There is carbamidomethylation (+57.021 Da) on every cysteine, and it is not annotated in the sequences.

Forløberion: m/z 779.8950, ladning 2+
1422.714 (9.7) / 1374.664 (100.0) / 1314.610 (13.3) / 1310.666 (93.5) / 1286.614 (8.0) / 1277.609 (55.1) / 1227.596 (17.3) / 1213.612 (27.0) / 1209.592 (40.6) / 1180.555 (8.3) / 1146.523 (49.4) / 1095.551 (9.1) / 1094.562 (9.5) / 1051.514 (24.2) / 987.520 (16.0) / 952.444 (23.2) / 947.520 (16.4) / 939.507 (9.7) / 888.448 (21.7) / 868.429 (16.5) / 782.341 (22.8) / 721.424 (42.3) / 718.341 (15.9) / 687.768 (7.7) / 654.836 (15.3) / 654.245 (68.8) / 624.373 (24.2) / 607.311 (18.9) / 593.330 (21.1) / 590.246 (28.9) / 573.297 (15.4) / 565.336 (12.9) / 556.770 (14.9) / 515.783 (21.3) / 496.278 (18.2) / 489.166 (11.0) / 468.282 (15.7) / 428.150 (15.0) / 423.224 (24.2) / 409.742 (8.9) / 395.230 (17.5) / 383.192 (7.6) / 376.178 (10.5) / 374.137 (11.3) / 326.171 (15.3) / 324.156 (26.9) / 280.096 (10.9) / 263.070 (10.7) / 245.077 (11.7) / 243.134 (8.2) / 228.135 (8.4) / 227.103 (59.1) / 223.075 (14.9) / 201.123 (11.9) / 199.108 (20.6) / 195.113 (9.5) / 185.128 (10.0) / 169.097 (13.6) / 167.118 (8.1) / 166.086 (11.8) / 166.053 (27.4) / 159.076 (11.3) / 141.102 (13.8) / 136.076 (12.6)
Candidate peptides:
  IAPPEVGLKPEM[Oxidation]DF, 0.99
Mods: oxidation on M12 | Molecular formula: C71H111N15O22S | Backbone bonds with an ion: 9 of 13 | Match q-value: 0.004 | Order not fixed by the main ion series: I1-A2, G7-L8, P10-E11, M12-D13
Ion assignments: 1374.664 = y12+, 1310.666 = y12-CH4SO+, 654.245 = y5+, 1277.609 = y11+, 590.246 = y5-CH4SO+, 1213.612 = y11-CH4SO+, 324.156 = internal PPE, 1051.514 = y9+, 624.373 = internal PEVGLK, 423.224 = internal PPEV, 952.444 = y8+, 782.341 = y6+, 888.448 = y8-CH4SO+, 593.330 = internal PPEVGL, 496.278 = internal PEVGL, 987.520 = y9-CH4SO+, 718.341 = y6-CH4SO+, 468.282 = internal LKPE, 326.171 = internal PEV, 428.150 = y3+, 166.086 = y1+, 374.137 = internal PEM[Oxidation], 489.166 = internal PEM[Oxidation]D, 185.128 = b2+, 1180.555 = y10+, 167.118 = b2-H2O+, 383.192 = internal PEVG

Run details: The biological source of the sample is Caenorhabditis elegans. Sample details: strain: syp-4::ha(ie29); gfp::cosa-1(meIs8); genotype: HA-tagged SYP-4, GFP-tagged COSA-1; material: meiotic nuclei from germline; time: young adult (48 hours after L1); medium: peptone-enriched nematode growth medium with E. coli OP50; treatment: bait: anti-HA antibody (SYP-4::HA); extract: anti-HA immunoprecipitation, in-gel digestion. The proteins underwent chymotrypsin digestion.